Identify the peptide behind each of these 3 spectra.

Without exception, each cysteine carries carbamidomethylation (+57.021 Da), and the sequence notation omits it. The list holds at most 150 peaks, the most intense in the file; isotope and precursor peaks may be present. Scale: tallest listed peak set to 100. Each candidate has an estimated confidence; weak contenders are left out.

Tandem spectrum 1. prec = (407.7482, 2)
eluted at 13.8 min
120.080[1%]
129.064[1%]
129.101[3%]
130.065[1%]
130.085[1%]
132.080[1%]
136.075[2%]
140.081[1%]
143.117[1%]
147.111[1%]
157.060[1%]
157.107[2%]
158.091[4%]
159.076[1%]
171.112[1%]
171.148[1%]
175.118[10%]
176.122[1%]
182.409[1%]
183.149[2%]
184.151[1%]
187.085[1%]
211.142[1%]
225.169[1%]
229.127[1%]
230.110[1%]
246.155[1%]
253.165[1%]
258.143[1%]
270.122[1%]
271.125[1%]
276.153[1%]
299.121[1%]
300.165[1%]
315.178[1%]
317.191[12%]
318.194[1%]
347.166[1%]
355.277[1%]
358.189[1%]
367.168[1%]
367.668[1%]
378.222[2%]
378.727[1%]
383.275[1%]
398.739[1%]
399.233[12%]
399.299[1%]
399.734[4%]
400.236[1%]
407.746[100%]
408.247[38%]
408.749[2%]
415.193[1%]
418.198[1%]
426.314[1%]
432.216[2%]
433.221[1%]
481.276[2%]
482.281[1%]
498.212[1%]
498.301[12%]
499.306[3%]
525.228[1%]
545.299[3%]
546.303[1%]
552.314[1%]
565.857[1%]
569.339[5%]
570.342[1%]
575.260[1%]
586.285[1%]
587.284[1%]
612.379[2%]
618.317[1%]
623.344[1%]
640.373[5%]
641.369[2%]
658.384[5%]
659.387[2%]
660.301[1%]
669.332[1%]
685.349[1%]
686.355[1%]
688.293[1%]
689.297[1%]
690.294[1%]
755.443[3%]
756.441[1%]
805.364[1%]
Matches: {"RLIDAAR": "near certain, 99%"}
Molecular formula: C34H63N13O10
Calculated monoisotopic mass: 813.4821 Da
Cleavages seen: 6 of 6
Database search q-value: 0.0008
Species: Caenorhabditis elegans
Residues the ladder does not order: none
Ions assigned:
157.107,y(1)-H2O
158.091,y(1)-NH3
175.118,y(1)
176.122,y(1) M+1
229.127,y(2)-NH3
246.155,y(2)
253.165,b(2)-NH3
300.165,y(3)-NH3
317.191,y(3)
318.194,y(3) M+1
355.277,a(3)
383.275,b(3)
398.739,precursor-H2O^2
399.233,precursor-NH3^2
399.734,precursor-NH3^2 M+1
400.236,precursor-NH3^2 M+2
407.746,precursor^2
408.247,precursor^2 M+1
408.749,precursor^2 M+2
415.193,y(4)-NH3
432.216,y(4)
433.221,y(4) M+1
481.276,b(4)-NH3
482.281,b(4)-NH3 M+1
498.301,b(4)
499.306,b(4) M+1
545.299,y(5)
546.303,y(5) M+1
552.314,b(5)-NH3
569.339,b(5)
570.342,b(5) M+1
612.379,a(6)
623.344,b(6)-NH3
640.373,b(6)
658.384,y(6)
659.387,y(6) M+1

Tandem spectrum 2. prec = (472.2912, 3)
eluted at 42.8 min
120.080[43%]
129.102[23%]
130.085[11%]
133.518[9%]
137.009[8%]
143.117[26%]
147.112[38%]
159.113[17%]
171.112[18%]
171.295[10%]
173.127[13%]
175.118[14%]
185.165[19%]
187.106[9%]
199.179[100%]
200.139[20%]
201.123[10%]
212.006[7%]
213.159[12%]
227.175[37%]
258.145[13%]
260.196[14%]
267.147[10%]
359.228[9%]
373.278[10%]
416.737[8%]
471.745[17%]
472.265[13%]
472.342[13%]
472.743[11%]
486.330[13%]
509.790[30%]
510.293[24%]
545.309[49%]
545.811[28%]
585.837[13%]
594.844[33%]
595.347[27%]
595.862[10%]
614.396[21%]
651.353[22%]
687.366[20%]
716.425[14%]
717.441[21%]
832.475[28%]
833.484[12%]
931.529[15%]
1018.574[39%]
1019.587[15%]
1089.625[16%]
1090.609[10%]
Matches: {"LLVASVDTKDILK": "very likely, 90%"}
Molecular formula: C64H115N15O20
Calculated monoisotopic mass: 1413.8443 Da
Cleavages seen: 8 of 12
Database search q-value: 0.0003
Species: Caenorhabditis elegans
Residues the ladder does not order: S5-V6, T8-D10
Ions assigned:
129.102,y(1)-H2O
130.085,y(1)-NH3
143.117,internal VA-CO
147.112,y(1)
159.113,internal SV-CO
171.112,internal VA
185.165,internal LV-CO
187.106,internal SV
199.179,a(2)
213.159,internal LV
227.175,b(2)
258.145,internal VAS
260.196,y(2)
359.228,y(6)^2
373.278,y(3)
416.737,y(7)^2
509.790,y(9)^2
510.293,y(9)^2 M+1
545.309,y(10)^2
545.811,y(10)^2 M+1
585.837,y(11)-H2O^2
594.844,y(11)^2
595.347,y(11)^2 M+1
717.441,y(6)
832.475,y(7)
833.484,y(7) M+1
1018.574,y(9)

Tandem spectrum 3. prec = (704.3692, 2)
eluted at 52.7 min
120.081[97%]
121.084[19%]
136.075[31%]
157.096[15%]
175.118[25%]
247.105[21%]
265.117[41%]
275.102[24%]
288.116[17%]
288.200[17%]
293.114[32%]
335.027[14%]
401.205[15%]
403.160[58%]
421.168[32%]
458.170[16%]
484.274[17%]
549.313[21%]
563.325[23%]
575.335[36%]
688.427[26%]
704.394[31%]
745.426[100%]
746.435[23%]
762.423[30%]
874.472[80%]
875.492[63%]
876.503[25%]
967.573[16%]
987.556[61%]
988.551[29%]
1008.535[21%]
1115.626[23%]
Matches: {"EYQLEGITWIR": "near certain, 99%"}
Molecular formula: C65H98N16O19
Calculated monoisotopic mass: 1406.7194 Da
Cleavages seen: 8 of 10
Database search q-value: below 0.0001
Species: Caenorhabditis elegans
Residues the ladder does not order: E1-Y2, T8-W9
Ions assigned:
136.075,imm. Y
175.118,y(1)
265.117,a(2)
275.102,b(2)-H2O
288.200,y(2)
293.114,b(2)
403.160,b(3)-H2O
421.168,b(3)
549.313,y(9)-H2O^2
575.335,y(4)
688.427,y(5)
745.426,y(6)
746.435,y(6) M+1
874.472,y(7)
987.556,y(8)
988.551,y(8) M+1
1115.626,y(9)

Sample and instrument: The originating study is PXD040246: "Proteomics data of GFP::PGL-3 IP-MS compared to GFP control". Sample species: Caenorhabditis elegans. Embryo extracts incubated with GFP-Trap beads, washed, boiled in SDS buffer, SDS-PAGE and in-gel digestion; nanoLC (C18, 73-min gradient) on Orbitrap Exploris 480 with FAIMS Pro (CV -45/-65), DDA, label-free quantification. Conditions of this sample: material: embryos; treatment: heat stress (26 °C); extract: GFP-Trap immunoprecipitation. Protein cleavage by trypsin. Instrument: Orbitrap Exploris 480; fragmentation: HCD.